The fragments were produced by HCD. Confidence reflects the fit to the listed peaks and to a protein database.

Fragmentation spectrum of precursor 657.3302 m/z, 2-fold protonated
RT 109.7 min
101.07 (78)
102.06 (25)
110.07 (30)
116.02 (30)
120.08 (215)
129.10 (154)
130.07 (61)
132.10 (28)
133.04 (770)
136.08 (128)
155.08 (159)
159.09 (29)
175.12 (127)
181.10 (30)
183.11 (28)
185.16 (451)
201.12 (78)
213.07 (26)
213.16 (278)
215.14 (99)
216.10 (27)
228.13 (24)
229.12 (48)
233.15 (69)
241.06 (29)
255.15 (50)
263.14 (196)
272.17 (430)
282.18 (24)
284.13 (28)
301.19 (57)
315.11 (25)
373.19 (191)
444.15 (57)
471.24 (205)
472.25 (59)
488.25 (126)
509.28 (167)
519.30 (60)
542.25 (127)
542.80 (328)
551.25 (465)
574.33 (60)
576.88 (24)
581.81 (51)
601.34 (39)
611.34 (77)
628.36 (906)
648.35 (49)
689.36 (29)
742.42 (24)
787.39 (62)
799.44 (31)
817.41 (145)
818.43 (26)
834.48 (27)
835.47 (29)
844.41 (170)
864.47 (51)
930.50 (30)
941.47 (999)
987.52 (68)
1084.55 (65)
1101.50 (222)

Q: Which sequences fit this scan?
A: LVC(+57.02)PGEGLSEPR - 99%

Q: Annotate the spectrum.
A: y1 = 175.12 | y2 = 272.17 | y4 = 488.25 | y5 = 601.34 | y7 = 787.39 | y8 = 844.41 | y9 = 941.47 | y9^2+ = 471.24 | y10 = 1101.50 | y10^2+ = 551.25 | b2 = 213.16 | b3 = 373.19 | y2-NH3 = 255.15 | y10-H2O^2+ = 542.25 | a2 = 185.16 | int PG = 155.08 | int LS-H2O = 183.11 | int LS = 201.12 | int PGE = 284.13 | int C(+57.02)PG = 315.11 | int C(+57.02)PGE = 444.15 | immonium E = 102.06 | immonium C(cam) = 133.04

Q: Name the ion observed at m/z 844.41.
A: That's y8 at m/z 844.41, in other words the last 8 residues (GEGLSEPR), charge 1+.

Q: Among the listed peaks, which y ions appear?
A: y1, y2, y4, y5, y7, y8, y9 and y10.

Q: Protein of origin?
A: Lymphocyte antigen 6 complex locus protein G6f (LY6G6F, Q5SQ64), residues 182 to 193.

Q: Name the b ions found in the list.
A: b2 and b3.